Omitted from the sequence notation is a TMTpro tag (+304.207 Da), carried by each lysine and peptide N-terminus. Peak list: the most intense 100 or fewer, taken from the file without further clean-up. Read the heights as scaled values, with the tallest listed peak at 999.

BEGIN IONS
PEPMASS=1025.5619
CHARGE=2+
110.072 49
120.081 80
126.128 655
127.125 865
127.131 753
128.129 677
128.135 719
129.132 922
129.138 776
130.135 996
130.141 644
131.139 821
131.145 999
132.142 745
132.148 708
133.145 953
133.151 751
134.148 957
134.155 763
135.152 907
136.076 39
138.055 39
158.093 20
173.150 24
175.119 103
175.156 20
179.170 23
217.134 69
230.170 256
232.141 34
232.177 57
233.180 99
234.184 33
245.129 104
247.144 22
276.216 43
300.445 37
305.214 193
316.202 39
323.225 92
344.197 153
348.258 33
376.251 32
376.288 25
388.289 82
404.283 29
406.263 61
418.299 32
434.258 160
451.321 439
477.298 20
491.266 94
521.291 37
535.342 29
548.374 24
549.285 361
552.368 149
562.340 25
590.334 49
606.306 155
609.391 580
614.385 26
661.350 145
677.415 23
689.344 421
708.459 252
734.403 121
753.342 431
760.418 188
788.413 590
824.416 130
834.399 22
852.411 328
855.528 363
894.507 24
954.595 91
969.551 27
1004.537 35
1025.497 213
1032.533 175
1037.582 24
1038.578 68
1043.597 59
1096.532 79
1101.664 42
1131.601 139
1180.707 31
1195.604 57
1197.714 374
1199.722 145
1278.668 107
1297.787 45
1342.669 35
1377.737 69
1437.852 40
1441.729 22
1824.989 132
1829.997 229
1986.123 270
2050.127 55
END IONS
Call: EDGM(ox)VPFVFVGTK - 0.99
PTMs: oxidation on M4
Monoisotopic mass: 2049.1102 Da
Intensity explained: 86%
Bond coverage: 12 of 12
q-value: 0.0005
Protein: RNA-binding protein FXR1 (FXR1, P51114)
Ion assignments:
m/z 451.32: y1 +K
m/z 552.37: y2 +T
m/z 609.39: y3 +G
m/z 708.46: y4 +V
m/z 855.53: y5 +F
m/z 954.60: y6 +V
m/z 1101.66: y7 +F
m/z 1297.79: y9 +VP
m/z 434.26: b1 +E
m/z 549.29: b2 +D
m/z 606.31: b3 +G
m/z 753.34: b4 +M(ox)
m/z 852.41: b5 +V
m/z 1096.53: b7 +PF
m/z 1195.60: b8 +V
m/z 1342.67: b9 +F
m/z 1441.73: b10 +V
m/z 535.34: y2-NH3
m/z 1180.71: y8-H2O
m/z 1437.85: y11-CH4SO
m/z 689.34: b4-CH4SO
m/z 788.41: b5-CH4SO
m/z 834.40: b5-H2O
m/z 1032.53: b7-CH4SO
m/z 1131.60: b8-CH4SO
m/z 1278.67: b9-CH4SO
m/z 1377.74: b10-CH4SO
m/z 406.26: a1
m/z 521.29: a2
m/z 824.42: a5
m/z 2050.13: precursor
m/z 217.13: int(PF-CO)
m/z 245.13: int(PF)
m/z 247.14: int(FV)
m/z 344.20: int(VPF)
m/z 491.27: int(PFVF)
m/z 590.33: int(PFVFV)
m/z 120.08: Imm-F
m/z 305.21: whole tag
m/z 126.13: reporter ion
m/z 127.13: reporter ion
m/z 127.13: reporter ion
m/z 128.13: reporter ion
m/z 128.14: reporter ion
m/z 129.13: reporter ion
m/z 129.14: reporter ion
m/z 130.14: reporter ion
m/z 130.14: reporter ion
m/z 131.14: reporter ion
m/z 131.15: reporter ion
m/z 132.14: reporter ion
m/z 132.15: reporter ion
m/z 133.15: reporter ion
m/z 133.15: reporter ion
m/z 134.15: reporter ion
m/z 134.16: reporter ion
m/z 135.15: reporter ion

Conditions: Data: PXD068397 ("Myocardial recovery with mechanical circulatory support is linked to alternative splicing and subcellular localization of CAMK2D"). The sample derives from Homo sapiens. The protease used was trypsin. The experiment used Q Exactive HF-X as its mass spectrometer. Fragment peaks have been charge-reduced to 1+ wherever their charge could be determined.